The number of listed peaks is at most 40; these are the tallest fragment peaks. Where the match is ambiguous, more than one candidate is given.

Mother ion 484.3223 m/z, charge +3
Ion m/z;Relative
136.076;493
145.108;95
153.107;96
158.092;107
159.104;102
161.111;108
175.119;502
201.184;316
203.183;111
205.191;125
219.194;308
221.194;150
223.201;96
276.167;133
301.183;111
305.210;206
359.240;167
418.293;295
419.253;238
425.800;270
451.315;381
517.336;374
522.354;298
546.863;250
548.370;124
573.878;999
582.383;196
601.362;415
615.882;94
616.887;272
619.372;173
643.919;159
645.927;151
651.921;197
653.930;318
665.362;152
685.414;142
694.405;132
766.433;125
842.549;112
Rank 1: (itraq8)-IK(itraq8)LEALR (0.80); alternatively (itraq8)-LK(itraq8)LEALR (0.15)
I/L variants: identical fragment masses.
Measured neutral mass: 1449.945 Da
Peak annotations (top candidate): 158.092 y1-NH3 | 175.119 y1 | 301.183 y5^2 | 305.210 tag ion | 359.240 y3 | 418.293 b1 | 425.800 b2^2 | 517.336 y6^2 | 546.863 b4^2 | 573.878 b5-NH3^2 | 582.383 b5^2 | 601.362 y5

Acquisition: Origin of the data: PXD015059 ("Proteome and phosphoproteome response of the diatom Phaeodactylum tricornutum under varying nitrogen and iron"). Species sampled: Phaeodactylum tricornutum. Recorded for this sample: material: cells. Digestion protease: trypsin. Instrument for these spectra: LTQ Orbitrap Velos.